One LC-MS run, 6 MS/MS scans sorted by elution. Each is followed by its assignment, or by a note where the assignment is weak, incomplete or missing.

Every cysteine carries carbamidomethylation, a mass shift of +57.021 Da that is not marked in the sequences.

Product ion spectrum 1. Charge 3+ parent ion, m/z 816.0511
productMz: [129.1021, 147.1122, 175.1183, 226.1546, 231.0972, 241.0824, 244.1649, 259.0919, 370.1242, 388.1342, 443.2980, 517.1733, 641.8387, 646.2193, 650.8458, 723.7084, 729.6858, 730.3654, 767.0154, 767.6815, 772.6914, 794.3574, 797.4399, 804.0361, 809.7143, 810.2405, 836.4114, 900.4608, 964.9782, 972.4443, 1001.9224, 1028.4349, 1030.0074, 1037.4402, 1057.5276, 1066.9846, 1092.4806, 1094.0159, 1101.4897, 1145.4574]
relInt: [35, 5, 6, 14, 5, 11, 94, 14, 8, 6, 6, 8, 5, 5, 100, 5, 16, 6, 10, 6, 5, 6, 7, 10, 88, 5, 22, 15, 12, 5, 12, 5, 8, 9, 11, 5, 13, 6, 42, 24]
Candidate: no peptide assigned

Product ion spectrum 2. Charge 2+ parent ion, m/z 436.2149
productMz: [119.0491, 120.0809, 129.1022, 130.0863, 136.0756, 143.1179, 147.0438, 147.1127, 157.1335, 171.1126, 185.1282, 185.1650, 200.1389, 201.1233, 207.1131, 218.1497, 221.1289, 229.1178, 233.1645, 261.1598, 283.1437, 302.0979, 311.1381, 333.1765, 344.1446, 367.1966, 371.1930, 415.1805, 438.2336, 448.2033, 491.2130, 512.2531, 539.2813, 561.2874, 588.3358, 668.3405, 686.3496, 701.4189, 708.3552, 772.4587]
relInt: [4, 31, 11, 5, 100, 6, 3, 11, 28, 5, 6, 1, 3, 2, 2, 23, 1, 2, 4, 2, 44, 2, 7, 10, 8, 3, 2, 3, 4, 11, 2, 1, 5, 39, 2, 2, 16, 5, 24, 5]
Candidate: YFLDDAK, 98%
Bond coverage: 6 of 6 | Protein match: UDP-glucose 4,6-dehydratase (AXG93_4666s1170, A0A176W4M3) | Location: 295-301 | Species: Marchantia polymorpha
Peak identities:
136.0756 imm(Y)
283.1437 a2+
561.2874 y5+
120.0809 imm(F)
708.3552 y6+
218.1497 y2+
147.1127 y1+
129.1022 y1-H2O+
448.2033 y4+
333.1765 y3+
344.1446 LDD internal
311.1381 b2+
130.0863 y1-NH3+
233.1645 FL-CO internal
415.1805 LDDA internal
200.1389 y2-H2O+
261.1598 FL internal
229.1178 LD internal
302.0979 DDA internal
491.2130 FLDD internal
201.1233 y2-NH3+

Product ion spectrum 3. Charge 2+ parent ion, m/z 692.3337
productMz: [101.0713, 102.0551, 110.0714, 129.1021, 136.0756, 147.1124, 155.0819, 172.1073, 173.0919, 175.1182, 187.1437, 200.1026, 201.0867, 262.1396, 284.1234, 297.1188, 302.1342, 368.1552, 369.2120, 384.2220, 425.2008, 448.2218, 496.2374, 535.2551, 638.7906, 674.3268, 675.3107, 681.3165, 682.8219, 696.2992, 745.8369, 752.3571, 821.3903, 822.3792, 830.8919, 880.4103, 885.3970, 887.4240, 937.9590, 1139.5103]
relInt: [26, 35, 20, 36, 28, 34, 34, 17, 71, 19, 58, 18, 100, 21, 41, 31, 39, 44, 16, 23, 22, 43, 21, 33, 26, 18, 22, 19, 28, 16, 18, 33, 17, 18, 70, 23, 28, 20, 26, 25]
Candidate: unknown
A peptide near this m/z would explain some peaks: AETIGLVDHCVQAGQAYDK/3 at m/z 692.33, with y1+ 147.1124, b2+ 201.0867, y2+ 262.1396, b3+ 302.1342, y3+ 425.2008, y4+ 496.2374, y6+ 681.3165, y7+ 752.3571, y8+ 880.4103, y10+ 1139.5103

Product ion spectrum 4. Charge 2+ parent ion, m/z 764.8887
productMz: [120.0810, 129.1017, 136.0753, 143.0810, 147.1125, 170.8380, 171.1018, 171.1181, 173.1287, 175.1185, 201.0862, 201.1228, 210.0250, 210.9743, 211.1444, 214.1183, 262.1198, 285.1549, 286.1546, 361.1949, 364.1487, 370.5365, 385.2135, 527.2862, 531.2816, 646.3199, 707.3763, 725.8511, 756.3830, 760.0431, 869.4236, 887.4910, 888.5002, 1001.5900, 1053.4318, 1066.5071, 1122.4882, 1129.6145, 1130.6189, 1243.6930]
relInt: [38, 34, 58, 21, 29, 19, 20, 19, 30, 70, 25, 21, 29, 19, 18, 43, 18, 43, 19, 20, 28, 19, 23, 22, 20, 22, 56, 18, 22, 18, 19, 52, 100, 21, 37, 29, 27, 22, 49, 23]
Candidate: none found

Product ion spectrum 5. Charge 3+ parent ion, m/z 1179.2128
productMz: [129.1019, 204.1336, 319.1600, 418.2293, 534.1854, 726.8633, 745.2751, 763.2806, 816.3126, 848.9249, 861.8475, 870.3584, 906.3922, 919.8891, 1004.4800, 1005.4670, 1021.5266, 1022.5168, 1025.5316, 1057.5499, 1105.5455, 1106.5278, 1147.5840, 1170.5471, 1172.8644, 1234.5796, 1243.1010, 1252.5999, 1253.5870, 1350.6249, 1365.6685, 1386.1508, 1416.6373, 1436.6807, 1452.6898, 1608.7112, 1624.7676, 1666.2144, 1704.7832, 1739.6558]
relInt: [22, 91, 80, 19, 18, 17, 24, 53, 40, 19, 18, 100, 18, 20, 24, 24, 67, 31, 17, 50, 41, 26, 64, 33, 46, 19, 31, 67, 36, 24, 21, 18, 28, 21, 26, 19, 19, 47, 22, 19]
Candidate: unassigned

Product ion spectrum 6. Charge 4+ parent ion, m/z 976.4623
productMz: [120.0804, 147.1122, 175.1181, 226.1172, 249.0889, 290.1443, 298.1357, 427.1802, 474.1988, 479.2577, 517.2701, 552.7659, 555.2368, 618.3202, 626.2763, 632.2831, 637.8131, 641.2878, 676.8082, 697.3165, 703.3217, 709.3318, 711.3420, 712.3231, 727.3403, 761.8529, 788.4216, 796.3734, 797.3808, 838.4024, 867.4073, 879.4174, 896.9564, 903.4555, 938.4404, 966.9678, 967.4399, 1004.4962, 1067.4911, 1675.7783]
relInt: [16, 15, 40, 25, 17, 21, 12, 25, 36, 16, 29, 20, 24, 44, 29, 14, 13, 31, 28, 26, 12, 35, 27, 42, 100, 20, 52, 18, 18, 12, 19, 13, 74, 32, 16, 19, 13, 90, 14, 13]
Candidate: unknown

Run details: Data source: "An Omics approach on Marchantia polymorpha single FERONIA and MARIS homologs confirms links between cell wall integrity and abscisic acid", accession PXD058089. Source organism: Marchantia polymorpha. Recorded for this sample: run type: fraction series; material: thallus with rhizoids; pooled conditions: Tak-1, Tak-2, Mpfer-1, Mpmri-1; extract: strong cation exchange fractionation; fraction: SCX fraction 6. Digestion protease: trypsin. Instrument: Q Exactive Plus, HCD.